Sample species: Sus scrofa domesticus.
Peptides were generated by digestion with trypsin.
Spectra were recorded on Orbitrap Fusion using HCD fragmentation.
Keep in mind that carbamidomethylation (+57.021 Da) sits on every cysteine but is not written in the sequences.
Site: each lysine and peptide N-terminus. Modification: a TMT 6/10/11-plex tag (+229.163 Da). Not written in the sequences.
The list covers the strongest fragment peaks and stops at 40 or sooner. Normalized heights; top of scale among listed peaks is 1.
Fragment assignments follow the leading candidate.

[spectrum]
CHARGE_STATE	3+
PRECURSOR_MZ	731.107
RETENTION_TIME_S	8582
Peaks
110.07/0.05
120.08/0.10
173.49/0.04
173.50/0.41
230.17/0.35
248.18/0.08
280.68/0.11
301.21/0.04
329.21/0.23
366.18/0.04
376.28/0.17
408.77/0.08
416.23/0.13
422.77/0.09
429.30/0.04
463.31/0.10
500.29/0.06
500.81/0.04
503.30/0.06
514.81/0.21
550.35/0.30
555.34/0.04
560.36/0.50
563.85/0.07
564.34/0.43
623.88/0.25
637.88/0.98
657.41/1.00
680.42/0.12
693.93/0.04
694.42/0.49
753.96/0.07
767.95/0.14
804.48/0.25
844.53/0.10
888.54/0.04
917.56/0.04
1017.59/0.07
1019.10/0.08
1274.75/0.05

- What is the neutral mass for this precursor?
  In daltons, 2190.299, from (m/z − 1.00728) × 3.

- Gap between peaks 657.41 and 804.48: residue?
  The spacing of 147.07 matches phenylalanine (F), whose residue mass is 147.07.

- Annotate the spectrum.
  y4: 657.41
b8²⁺: 637.88
y3: 560.36
b9²⁺: 694.42
b7²⁺: 564.34
whole tag: 230.17
y5: 804.48
y4²⁺: 329.21
b6²⁺: 514.81
y1: 376.28
b10²⁺: 767.95
b2: 416.23
y3²⁺: 280.68
y2: 463.31
immonium F: 120.08
b4: 844.53
b4²⁺: 422.77
b8: 1274.75
b7-H2O²⁺: 555.34
b1: 301.21
y6: 917.56
int(AK): 429.30
y12²⁺: 888.54

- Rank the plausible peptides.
  ADAKPSVFIFPPSK
Match confidence: 0.99
Other candidates: none found

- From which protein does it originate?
  Ig-like domain-containing protein (A0A4X1W4H6), residues 132 to 145; the same sequence is also encoded elsewhere (other genes: 9).

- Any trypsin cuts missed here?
  Zero missed sites.